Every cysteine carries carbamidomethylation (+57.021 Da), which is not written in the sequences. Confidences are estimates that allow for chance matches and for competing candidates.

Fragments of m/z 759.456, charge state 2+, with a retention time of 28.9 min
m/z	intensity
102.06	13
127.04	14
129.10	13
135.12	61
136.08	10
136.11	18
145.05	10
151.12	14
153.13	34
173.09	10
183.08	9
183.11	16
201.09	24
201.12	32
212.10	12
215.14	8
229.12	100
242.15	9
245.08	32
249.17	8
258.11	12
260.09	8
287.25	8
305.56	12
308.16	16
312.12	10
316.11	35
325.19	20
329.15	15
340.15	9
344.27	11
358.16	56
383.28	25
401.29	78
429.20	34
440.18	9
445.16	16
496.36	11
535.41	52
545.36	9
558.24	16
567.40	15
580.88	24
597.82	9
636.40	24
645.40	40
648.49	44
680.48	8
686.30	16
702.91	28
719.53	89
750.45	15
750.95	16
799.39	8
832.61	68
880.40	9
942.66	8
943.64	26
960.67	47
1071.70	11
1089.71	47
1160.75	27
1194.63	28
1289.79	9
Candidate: LDEAEQLALK[Label:13C(6)]GGK[Label:13C(6)]K[Label:13C(6)] [low, 50%] or LDEAEQIALK[Label:13C(6)]GGK[Label:13C(6)]K[Label:13C(6)] [low, 50%]
These differ only by I and L, which have the same mass.
Precursor neutral mass: 1516.897 Da
Peak identities (best match): 102.06 is Imm-E; 135.12 is y1-H2O; 136.11 is y1-NH3; 153.13 is y1; 173.09 is int. EA-CO; 183.08 is int. EA-H2O; 201.09 is int. EA; 201.12 is a2; 229.12 is b2; 242.15 is int. QL; 245.08 is int. DE; 249.17 is int. K[Label:13C(6)]GG; 258.11 is int. EQ; 287.25 is y2; 316.11 is int. DEA; 329.15 is int. AEQ; 340.15 is b3-H2O; 344.27 is y3; 358.16 is b3; 383.28 is y4-H2O; 401.29 is y4; 429.20 is b4; 445.16 is int. DEAE; 535.41 is y5; 545.36 is y10++; 558.24 is b5; 580.88 is y11++; 636.40 is y12-H2O++; 645.40 is y12++; 648.49 is y6; 686.30 is b6; 702.91 is y13++; 719.53 is y7; 750.45 is prec-H2O++; 750.95 is prec-H2O++ iso1; 799.39 is b7; 832.61 is y8; 943.64 is y9-NH3; 960.67 is y9; 1071.70 is y10-H2O; 1089.71 is y10; 1160.75 is y11; 1289.79 is y12

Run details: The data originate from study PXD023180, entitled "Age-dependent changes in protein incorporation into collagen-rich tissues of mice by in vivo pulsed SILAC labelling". Sampled organism(s): Mus musculus. Conditions of this sample: treatment: pulsed SILAC heavy lysine diet. For digestion, trypsin was used. Fragmented by HCD.